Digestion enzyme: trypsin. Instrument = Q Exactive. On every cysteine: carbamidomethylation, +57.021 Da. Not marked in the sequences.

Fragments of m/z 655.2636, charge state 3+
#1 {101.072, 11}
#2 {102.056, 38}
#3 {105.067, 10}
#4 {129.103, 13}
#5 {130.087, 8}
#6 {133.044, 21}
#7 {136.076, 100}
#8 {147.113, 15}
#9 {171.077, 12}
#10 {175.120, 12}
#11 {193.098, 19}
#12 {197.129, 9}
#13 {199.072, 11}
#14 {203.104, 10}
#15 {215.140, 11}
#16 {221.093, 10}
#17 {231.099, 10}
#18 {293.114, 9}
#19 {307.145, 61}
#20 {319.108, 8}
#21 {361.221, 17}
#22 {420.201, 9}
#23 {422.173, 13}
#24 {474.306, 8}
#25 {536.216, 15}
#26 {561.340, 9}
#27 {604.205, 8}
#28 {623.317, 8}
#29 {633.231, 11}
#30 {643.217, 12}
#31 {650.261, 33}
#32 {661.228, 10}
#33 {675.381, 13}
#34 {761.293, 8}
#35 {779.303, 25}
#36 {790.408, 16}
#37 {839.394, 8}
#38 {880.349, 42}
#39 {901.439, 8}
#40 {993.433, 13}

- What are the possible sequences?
  ESSCGTGYELTENNDCK
P(correct): 0.99
Competing matches: none

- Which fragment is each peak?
  136.076,imm Y
307.145,y2
880.349,y7
102.056,a1
650.261,y5
779.303,y6
133.044,imm C(cam)
193.098,internal-GY-CO
536.216,y4
147.113,y1
422.173,y3
993.433,y8
129.103,y1-H2O
215.140,internal-LT
199.072,b2-H2O
633.231,y5-NH3
203.104,internal-TE-CO
221.093,internal-GY
661.228,b7-H2O
231.099,internal-TE
293.114,internal-YE
197.129,internal-LT-H2O
130.087,y1-NH3
604.205,b6-H2O
761.293,y6-H2O
319.108,internal-CGT

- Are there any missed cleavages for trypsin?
  No, none.

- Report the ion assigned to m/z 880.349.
  What appears at m/z 880.349 is y7, namely the last 7 residues (TENNDCK), charge 1+.

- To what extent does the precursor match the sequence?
  The m/z should be 655.2597 in theory, so the error is +6.0 ppm.